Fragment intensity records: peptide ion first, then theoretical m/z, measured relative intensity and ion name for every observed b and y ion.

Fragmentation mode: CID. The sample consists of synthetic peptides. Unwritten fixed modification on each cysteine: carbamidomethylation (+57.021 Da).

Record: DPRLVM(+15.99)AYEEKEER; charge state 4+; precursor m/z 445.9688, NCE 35
175.119   49 = y(1)
185.098   39 = b(3)++
213.087   18 = b(2)
217.106   12 = y(3)++
230.785   5 = y(5)+++
241.640   22 = b(4)++
273.800   8 = y(6)+++
281.153   10 = y(4)++
291.174   114 = b(5)++
304.162   63 = y(2)
328.154   32 = y(7)+++
345.674   132 = y(5)++
351.833   45 = y(8)+++
364.692   594 = b(6)++
369.188   57 = b(3)
400.210   86 = b(7)++
410.196   129 = y(6)++
433.868   220 = y(10)+++
450.224   11 = b(11)+++
471.562   40 = y(11)+++
482.272   352 = b(4)
491.727   257 = y(7)++
493.238   35 = b(12)+++
523.596   195 = y(12)+++
527.246   872 = y(8)++
536.252   36 = b(13)+++
546.263   86 = b(9)++
561.299   105 = y(4)
581.341   150 = b(5)
600.764   999 = y(9)++
610.784   17 = b(10)++
650.298   81 = y(10)++
690.342   22 = y(5)
706.840   14 = y(11)++
728.376   16 = b(6)
739.353   5 = b(12)++
799.413   20 = b(7)
819.384   13 = y(6)
833.417   3 = y(13)++
962.476   2 = b(8)
982.448   2 = y(7)
1053.485   1 = y(8)
1091.519   1 = b(9)
1220.562   1 = b(10)

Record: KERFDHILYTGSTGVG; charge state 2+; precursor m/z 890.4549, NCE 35
258.145   27 = b(2)
333.177   10 = y(4)
414.246   19 = b(3)
420.209   17 = y(5)
477.230   23 = y(6)
520.288   22 = b(8)++
561.314   24 = b(4)
578.278   55 = y(7)
610.301   16 = y(12)++
652.343   108 = b(10)++
676.341   224 = b(5)
680.854   46 = b(11)++
683.836   17 = y(13)++
724.370   67 = b(12)++
741.341   91 = y(8)
761.886   41 = y(14)++
774.894   52 = b(13)++
803.405   169 = b(14)++
813.400   67 = b(6)
826.407   999 = y(15)++
852.939   601 = b(15)++
854.425   660 = y(9)
926.484   155 = b(7)
967.509   11 = y(10)
1039.568   191 = b(8)
1104.568   139 = y(11)
1202.632   155 = b(9)
1219.595   7 = y(12)
1303.679   12 = b(10)
1360.701   20 = b(11)
1366.664   4 = y(13)
1447.733   4 = b(12)
1522.765   14 = y(14)
1548.781   1 = b(13)
1605.802   2 = b(14)
1651.807   2 = y(15)

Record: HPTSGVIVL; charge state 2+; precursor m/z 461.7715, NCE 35
132.102   11 = y(1)
212.103   2 = b(4)++
231.170   92 = y(2)
235.119   9 = b(2)
290.148   2 = b(6)++
336.167   1 = b(3)
344.254   19 = y(3)
346.690   65 = b(7)++
396.224   999 = b(8)++
423.199   11 = b(4)
443.323   61 = y(4)
480.220   9 = b(5)
500.344   2 = y(5)
579.289   26 = b(6)
587.376   2 = y(6)
688.424   1 = y(7)
692.373   238 = b(7)
785.477   1 = y(8)
791.441   190 = b(8)

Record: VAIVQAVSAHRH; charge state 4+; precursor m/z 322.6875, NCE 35
156.077   13 = y(1)
171.113   13 = b(2)
203.107   1 = y(5)+++
225.122   3 = y(3)++
236.130   29 = y(6)+++
259.809   21 = y(7)+++
260.641   2 = y(4)++
284.197   39 = b(3)
302.495   31 = y(8)+++
304.157   105 = y(5)++
312.178   4 = y(2)
335.518   8 = y(9)+++
353.691   211 = y(6)++
373.212   45 = y(10)+++
378.224   4 = b(11)+++
383.265   146 = b(4)
389.209   999 = y(7)++
396.891   25 = y(11)+++
449.237   1 = y(3)
453.239   31 = y(8)++
502.773   7 = y(9)++
511.324   45 = b(5)
520.274   1 = y(4)
559.315   1 = y(10)++
582.361   19 = b(6)
607.306   3 = y(5)
777.411   1 = y(7)

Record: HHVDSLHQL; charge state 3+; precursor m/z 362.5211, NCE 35
132.102   10 = y(1)
138.066   1 = b(2)++
187.600   8 = b(3)++
199.113   1 = y(3)++
245.114   140 = b(4)++
255.655   2 = y(4)++
260.160   14 = y(2)
275.125   64 = b(2)
288.630   23 = b(5)++
299.171   13 = y(5)++
345.172   9 = b(6)++
356.685   999 = y(6)++
374.194   9 = b(3)
397.219   33 = y(3)
406.219   11 = y(7)++
413.701   61 = b(7)++
477.731   77 = b(8)++
489.220   12 = b(4)
510.303   15 = y(4)
576.253   5 = b(5)
597.336   64 = y(5)
689.337   14 = b(6)
712.362   12 = y(6)
826.395   1 = b(7)

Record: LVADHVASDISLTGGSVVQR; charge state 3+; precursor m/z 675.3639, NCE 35
213.160   26 = b(2)
251.161   28 = y(4)++
268.645   16 = b(5)++
284.197   15 = b(3)
303.178   111 = y(2)
318.179   7 = b(6)++
323.188   28 = y(6)++
397.214   40 = b(8)++
399.224   58 = b(4)
402.222   511 = y(8)++
402.246   511 = y(3)
501.314   212 = y(4)
502.280   60 = y(10)++
511.269   135 = b(10)++
536.283   90 = b(5)
558.822   78 = y(11)++
588.346   329 = y(5)
611.327   602 = b(12)++
616.336   96 = y(12)++
635.351   239 = b(6)
645.368   764 = y(6)
659.852   252 = y(13)++
661.851   834 = b(13)++
690.362   117 = b(14)++
695.370   51 = y(14)++
702.389   999 = y(7)
706.388   42 = b(7)
744.904   51 = y(15)++
762.389   466 = b(16)++
793.420   83 = b(8)
803.437   744 = y(8)
811.923   257 = b(17)++
813.434   64 = y(16)++
906.466   67 = y(18)++
908.447   132 = b(9)
916.521   204 = y(9)
925.486   297 = b(19)++
956.000   14 = y(19)++
1003.553   65 = y(10)
1021.531   150 = b(10)
1108.563   96 = b(11)
1116.637   9 = y(11)
1221.647   35 = b(12)
1436.738   4 = b(15)

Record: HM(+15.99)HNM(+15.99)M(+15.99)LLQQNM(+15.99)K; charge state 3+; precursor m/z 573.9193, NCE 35
268.605   42 = b(4)++
268.628   42 = y(4)++
285.102   74 = b(2)
294.148   7 = y(2)
342.123   228 = b(5)++
389.200   159 = y(6)++
408.191   159 = y(3)
415.641   429 = b(6)++
422.160   119 = b(3)
472.183   936 = b(7)++
519.260   189 = y(8)++
528.725   999 = b(8)++
536.203   424 = b(4)
536.250   424 = y(4)
592.754   195 = b(9)++
592.777   195 = y(9)++
649.799   92 = y(10)++
656.783   146 = b(10)++
664.308   470 = y(5)
683.239   54 = b(5)
713.805   103 = b(11)++
718.328   136 = y(11)++
777.392   464 = y(6)
787.323   183 = b(12)++
890.476   250 = y(7)
943.358   159 = b(7)
1037.512   56 = y(8)
1056.442   35 = b(8)

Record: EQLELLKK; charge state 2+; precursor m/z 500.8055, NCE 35
147.113   101 = y(1)
251.192   1 = y(4)++
258.108   198 = b(2)
275.208   246 = y(2)
371.193   73 = b(3)
372.255   162 = y(6)++
388.292   297 = y(3)
427.753   258 = b(7)++
436.284   293 = y(7)++
500.235   1 = b(4)
613.319   90 = b(5)
630.419   540 = y(5)
726.403   209 = b(6)
743.503   999 = y(6)
854.498   172 = b(7)
871.561   11 = y(7)

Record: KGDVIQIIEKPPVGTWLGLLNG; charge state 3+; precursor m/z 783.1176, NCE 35
301.151   4 = b(3)
303.166   23 = y(3)
377.727   8 = b(7)++
400.219   6 = b(4)
416.250   9 = y(4)
434.269   10 = b(8)++
473.272   27 = y(5)
498.790   15 = b(9)++
513.303   38 = b(5)
562.837   51 = b(10)++
586.356   43 = y(6)
611.364   24 = b(11)++
641.362   24 = b(6)
659.890   104 = b(12)++
676.390   57 = y(13)++
709.424   128 = b(13)++
740.912   16 = y(14)++
754.446   164 = b(7)
772.435   41 = y(7)
788.459   9 = b(15)++
797.454   16 = y(15)++
867.530   75 = b(8)
873.483   19 = y(8)
881.499   130 = b(16)++
930.504   34 = y(9)
938.041   326 = b(17)++
974.567   11 = y(18)++
996.572   151 = b(9)
1023.093   999 = b(19)++
1024.101   325 = y(19)++
1029.573   9 = y(10)
1081.615   31 = y(20)++
1110.125   21 = y(21)++
1124.667   20 = b(10)
1126.625   5 = y(11)
1136.657   3 = b(21)++
1221.720   2 = b(11)
1223.678   48 = y(12)
1318.773   45 = b(12)
1351.773   2 = y(13)
1480.816   2 = y(14)

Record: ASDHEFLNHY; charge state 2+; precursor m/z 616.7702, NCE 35
182.081   18 = y(1)
274.103   10 = b(3)
319.140   65 = y(2)
344.140   1 = b(6)++
347.171   2 = y(5)++
411.162   46 = b(4)
433.183   57 = y(3)
480.222   173 = y(7)++
526.233   999 = b(9)++
537.736   67 = y(8)++
540.205   81 = b(5)
546.267   32 = y(4)
581.252   48 = y(9)++
687.273   56 = b(6)
693.336   106 = y(5)
800.357   67 = b(7)
822.378   81 = y(6)
914.400   150 = b(8)
959.437   14 = y(7)
1051.459   50 = b(9)
1074.464   5 = y(8)
1161.496   1 = y(9)

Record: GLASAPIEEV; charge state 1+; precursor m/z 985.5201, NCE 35
376.171   17 = y(3)
400.219   14 = b(5)
489.255   3 = y(4)
497.272   3 = b(6)
586.308   999 = y(5)
610.356   58 = b(7)
657.345   114 = y(6)
739.398   84 = b(8)
744.377   72 = y(7)
815.415   72 = y(8)
868.441   205 = b(9)
928.499   3 = y(9)

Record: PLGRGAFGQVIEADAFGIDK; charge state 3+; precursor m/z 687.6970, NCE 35
211.144   21 = b(2)
241.148   25 = b(5)++
262.140   73 = y(2)
268.166   7 = b(3)
290.160   13 = y(5)++
350.200   21 = b(7)++
375.224   31 = y(3)
378.711   9 = b(8)++
383.193   14 = y(7)++
424.267   70 = b(4)
432.245   153 = y(4)
442.741   468 = b(9)++
481.288   13 = b(5)
483.232   166 = y(9)++
492.275   999 = b(10)++
539.774   242 = y(10)++
548.817   414 = b(11)++
552.325   61 = b(6)
579.314   126 = y(5)
589.309   67 = y(11)++
613.338   344 = b(12)++
648.857   325 = b(13)++
650.351   278 = y(6)
653.338   58 = y(12)++
681.849   29 = y(13)++
699.394   89 = b(7)
706.370   161 = b(14)++
741.889   135 = b(15)++
756.415   53 = b(8)
765.378   335 = y(7)
815.423   167 = b(16)++
836.415   595 = y(8)
843.934   49 = b(17)++
884.474   263 = b(9)
897.463   33 = y(17)++
900.476   219 = b(18)++
925.973   146 = y(18)++
957.989   120 = b(19)++
965.457   751 = y(9)
982.515   41 = y(19)++
983.542   268 = b(10)
1078.542   483 = y(10)
1096.626   21 = b(11)
1177.610   54 = y(11)
1225.669   7 = b(12)
1305.668   3 = y(12)

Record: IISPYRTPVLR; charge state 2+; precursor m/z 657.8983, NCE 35
227.175   114 = b(2)
288.203   61 = y(2)
293.190   20 = y(5)++
314.207   79 = b(3)
371.240   31 = y(6)++
387.271   36 = y(3)
411.260   35 = b(4)
416.240   10 = b(7)++
452.772   51 = y(7)++
484.324   380 = y(4)
501.298   444 = y(8)++
514.300   47 = b(9)++
544.814   259 = y(9)++
574.324   10 = b(5)
585.372   348 = y(5)
601.356   129 = y(10)++
730.425   150 = b(6)
741.473   4 = y(6)
831.472   103 = b(7)
904.536   13 = y(7)
928.525   20 = b(8)
1001.589   140 = y(8)
1027.594   255 = b(9)
1088.621   50 = y(9)
1140.678   999 = b(10)
1201.705   4 = y(10)

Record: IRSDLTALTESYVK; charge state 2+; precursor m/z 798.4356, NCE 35
246.181   128 = y(2)
270.192   75 = b(2)
357.224   42 = b(3)
379.214   16 = b(7)++
409.245   163 = y(3)
435.756   57 = b(8)++
472.251   688 = b(4)
486.280   127 = b(9)++
496.277   582 = y(4)
506.271   24 = y(9)++
550.801   81 = b(10)++
562.814   65 = y(10)++
585.336   388 = b(5)
594.317   126 = b(11)++
620.327   27 = y(11)++
625.319   180 = y(5)
675.849   63 = b(12)++
686.383   173 = b(6)
725.383   107 = b(13)++
726.367   515 = y(6)
741.894   102 = y(13)++
757.420   545 = b(7)
839.451   194 = y(7)
870.504   975 = b(8)
910.488   201 = y(8)
971.552   280 = b(9)
1011.536   225 = y(9)
1100.595   999 = b(10)
1124.620   637 = y(10)
1187.627   477 = b(11)
1239.647   49 = y(11)
1326.679   233 = y(12)
1350.690   939 = b(12)
1449.758   789 = b(13)
1482.780   4 = y(13)